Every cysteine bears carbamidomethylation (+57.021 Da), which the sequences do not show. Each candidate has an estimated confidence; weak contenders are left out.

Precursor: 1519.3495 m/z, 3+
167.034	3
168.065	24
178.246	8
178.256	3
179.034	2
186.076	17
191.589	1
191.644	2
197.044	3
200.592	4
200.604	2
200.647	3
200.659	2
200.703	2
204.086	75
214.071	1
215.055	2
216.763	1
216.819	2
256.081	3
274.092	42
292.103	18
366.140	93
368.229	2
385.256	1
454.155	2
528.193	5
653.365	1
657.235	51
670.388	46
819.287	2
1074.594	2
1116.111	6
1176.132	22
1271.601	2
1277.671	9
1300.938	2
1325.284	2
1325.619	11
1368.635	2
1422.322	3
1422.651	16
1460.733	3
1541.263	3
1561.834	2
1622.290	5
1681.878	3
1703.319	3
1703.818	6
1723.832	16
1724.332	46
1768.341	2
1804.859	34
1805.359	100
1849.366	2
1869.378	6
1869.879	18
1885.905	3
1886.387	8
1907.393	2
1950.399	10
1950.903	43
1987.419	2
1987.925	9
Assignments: nothing assigned
Plausible peptides: not identified
Precursor neutral mass: 4555.027 Da

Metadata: Sample organism: Homo sapiens. Experimental condition: material: blood plasma IgG; clinical group: healthy control. Proteins were digested with trypsin. Recorded with HCD fragmentation (instrument: Orbitrap Fusion Lumos).